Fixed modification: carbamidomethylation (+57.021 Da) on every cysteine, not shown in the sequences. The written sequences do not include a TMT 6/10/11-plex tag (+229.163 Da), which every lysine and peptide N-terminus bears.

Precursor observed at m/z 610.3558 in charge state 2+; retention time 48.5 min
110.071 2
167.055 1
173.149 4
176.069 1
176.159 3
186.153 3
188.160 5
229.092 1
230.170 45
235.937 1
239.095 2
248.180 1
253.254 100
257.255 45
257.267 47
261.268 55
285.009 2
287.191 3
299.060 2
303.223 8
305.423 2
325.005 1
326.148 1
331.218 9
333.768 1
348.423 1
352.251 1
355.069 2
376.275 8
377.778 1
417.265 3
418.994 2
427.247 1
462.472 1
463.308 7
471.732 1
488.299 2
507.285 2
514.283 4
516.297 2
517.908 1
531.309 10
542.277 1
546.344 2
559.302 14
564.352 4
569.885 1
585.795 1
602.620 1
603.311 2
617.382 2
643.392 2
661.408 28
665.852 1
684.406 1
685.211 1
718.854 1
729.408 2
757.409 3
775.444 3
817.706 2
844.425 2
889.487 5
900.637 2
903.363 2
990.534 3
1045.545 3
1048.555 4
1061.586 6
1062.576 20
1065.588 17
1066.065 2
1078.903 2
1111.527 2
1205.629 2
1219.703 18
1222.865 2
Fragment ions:
230.17  cleaved tag
661.41  y4
1219.70  precursor
559.30  b3
531.31  a3
331.22  b1
303.22  a1
376.28  y1
463.31  y2
889.49  y6
564.35  y3
775.44  y5
417.27  a2
757.41  b5
729.41  a5
546.34  y3-H2O
643.39  y4-H2O
844.43  b6
427.25  b2-H2O
542.28  b3-NH3
Possible identities:
1. TNNPTSK 0.99
Modified residues: only the fixed ones | Elemental formula: C46[13C]8H92N12[15N]2O17 | Mass error: -0.3 ppm | Share of listed intensity explained: 31% | Cleavages seen: 6 of 6 | From protein: Coatomer subunit epsilon (MGAL_10B038110, A0A8B6C541)

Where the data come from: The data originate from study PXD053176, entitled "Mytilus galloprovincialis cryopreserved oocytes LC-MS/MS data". Material from Mytilus galloprovincialis was analysed. Conditions of this sample: material: oocytes; multiplexed conditions: seawater control, DMSO 1.5 M, ethylene glycol 1.5 M, each cryoprotectant with flash freezing or monitored slow freezing; fraction: 4. Peptides were produced with trypsin as the protease. Run on LTQ Orbitrap Elite.